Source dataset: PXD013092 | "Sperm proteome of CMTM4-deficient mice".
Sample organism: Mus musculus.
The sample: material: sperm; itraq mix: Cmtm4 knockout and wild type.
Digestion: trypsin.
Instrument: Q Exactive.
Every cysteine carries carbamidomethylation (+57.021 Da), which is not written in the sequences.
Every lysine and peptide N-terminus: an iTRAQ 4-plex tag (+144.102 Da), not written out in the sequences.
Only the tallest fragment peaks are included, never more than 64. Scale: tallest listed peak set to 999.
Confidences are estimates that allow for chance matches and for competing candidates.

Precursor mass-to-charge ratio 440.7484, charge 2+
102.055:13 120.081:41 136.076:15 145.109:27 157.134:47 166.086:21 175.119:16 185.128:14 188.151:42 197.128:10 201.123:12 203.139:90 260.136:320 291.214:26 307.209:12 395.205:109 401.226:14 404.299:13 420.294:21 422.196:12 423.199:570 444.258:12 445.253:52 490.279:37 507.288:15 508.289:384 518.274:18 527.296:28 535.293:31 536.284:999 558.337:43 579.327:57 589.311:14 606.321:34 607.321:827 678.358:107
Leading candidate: DYLAAIA (low); DYLAALA (low)
I/L variants: identical fragment masses.
Measured neutral mass: 879.482 Da
What each peak is, assuming the first: imm(Y) at 136.076; tag ion at 145.109; y2-H2O at 185.128; y2 at 203.139; b1 at 260.136; a2 at 395.205; b2 at 423.199; a3 at 508.289; b3-H2O at 518.274; b3 at 536.284; a4 at 579.327; b4-H2O at 589.311; b4 at 607.321; b5 at 678.358